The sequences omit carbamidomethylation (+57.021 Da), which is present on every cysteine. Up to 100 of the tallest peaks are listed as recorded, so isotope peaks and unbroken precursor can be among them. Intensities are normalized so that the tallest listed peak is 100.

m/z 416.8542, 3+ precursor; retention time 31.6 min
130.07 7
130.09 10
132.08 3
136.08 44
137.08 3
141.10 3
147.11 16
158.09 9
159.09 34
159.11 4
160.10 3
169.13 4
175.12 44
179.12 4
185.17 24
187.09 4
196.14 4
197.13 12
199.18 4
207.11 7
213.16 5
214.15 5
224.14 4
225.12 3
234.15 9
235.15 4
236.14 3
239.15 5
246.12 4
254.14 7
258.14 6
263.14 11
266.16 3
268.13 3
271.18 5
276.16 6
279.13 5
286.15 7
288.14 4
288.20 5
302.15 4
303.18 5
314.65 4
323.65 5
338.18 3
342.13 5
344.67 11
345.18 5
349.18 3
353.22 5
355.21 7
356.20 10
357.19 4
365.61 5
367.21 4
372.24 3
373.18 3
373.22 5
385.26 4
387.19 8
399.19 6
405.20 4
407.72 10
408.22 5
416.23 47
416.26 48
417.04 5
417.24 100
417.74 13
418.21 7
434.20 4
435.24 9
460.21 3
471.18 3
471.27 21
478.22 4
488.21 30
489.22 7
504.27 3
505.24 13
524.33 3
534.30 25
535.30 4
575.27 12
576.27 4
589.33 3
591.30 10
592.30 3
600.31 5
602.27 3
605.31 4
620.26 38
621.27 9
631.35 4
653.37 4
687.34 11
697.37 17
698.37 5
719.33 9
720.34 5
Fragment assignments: y1 = 147.11; y2 = 234.15; y3 = 349.18; y4 = 478.22; y5 = 575.27; y5^2 = 288.14; b4 = 488.21; y1-NH3 = 130.09; y4-H2O = 460.21; y5-H2O^2 = 279.13; b4-NH3 = 471.18; imm(W) = 159.09; imm(W) isotope = 160.10; b4 isotope = 489.22; y5 isotope = 576.27
Match: RSEDWPEDSK
Assignment confidence: almost certain, 99%
Modifications: none | Calculated monoisotopic mass: 1247.5418 Da | Error: -0.9 ppm | Intensity explained: 15% | Bonds covered: 6 of 9 | From protein: Eukaryotic initiation factor 4A (692781, Q1HPW2) | Position in protein: 8-17 | Protein's organism: Bombyx mori | Residues the ladder does not order: R1-D4

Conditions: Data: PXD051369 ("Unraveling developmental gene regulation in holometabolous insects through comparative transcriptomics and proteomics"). Sampled organism(s): Bombyx mori. Recorded for this sample: material: whole animal; time: egg, freshly laid (white); stage: egg. Digestion protease: trypsin. The instrument was Orbitrap Exploris 480, and the fragmentation method was HCD.